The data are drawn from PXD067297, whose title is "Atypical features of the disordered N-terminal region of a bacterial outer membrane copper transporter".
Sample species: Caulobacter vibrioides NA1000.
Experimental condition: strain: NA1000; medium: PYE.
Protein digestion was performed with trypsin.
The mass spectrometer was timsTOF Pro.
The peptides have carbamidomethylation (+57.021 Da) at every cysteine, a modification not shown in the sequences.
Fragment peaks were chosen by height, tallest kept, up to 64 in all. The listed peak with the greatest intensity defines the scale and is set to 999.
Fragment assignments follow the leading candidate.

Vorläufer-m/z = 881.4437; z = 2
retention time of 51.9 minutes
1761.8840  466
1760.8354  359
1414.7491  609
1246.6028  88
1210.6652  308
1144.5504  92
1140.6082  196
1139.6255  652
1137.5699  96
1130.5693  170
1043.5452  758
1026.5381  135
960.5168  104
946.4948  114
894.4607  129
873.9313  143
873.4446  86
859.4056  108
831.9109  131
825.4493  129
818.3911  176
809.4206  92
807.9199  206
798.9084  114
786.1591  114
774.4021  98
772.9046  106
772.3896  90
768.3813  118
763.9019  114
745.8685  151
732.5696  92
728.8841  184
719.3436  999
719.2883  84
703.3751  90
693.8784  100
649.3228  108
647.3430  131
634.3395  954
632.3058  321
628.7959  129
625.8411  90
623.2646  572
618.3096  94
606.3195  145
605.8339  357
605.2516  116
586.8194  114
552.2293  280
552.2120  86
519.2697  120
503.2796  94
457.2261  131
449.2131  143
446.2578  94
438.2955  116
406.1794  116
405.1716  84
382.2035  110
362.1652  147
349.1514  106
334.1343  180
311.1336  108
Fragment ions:
m/z 552.2293: y5
m/z 623.2646: y6 +A
m/z 946.4948: y9 +PLL
m/z 1043.5452: y10 +P
m/z 1130.5693: y11 +S
m/z 446.2578: b4
m/z 632.3058: b6 +DA
m/z 719.3436: b7 +S
m/z 457.2261: b9^2+ +PP
m/z 1026.5381: b10 +L
m/z 1139.6255: b11 +L
m/z 1210.6652: b12 +A
m/z 605.8339: b12^2+
m/z 634.3395: b13^2+ +G
m/z 1414.7491: b14 +F
m/z 772.3896: b15^2+ +E
m/z 807.9199: b16^2+ +A
m/z 605.2516: y6-H2O
m/z 625.8411: b13-NH3^2+
m/z 798.9084: b16-H2O^2+
m/z 1761.8840: precursor
Sequences that fit:
* RAAFDASPPLLAGFEAE	almost certain
PTMs: none
Matched intensity: 59%
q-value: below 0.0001
From protein: Protein-L-isoaspartate O-methyltransferase (CCNA_01378, A0A0H3C774)
Position in protein: 169-185
Organism: Caulobacter vibrioides
Order not fixed by the main ion series: R1-F4, D5-A6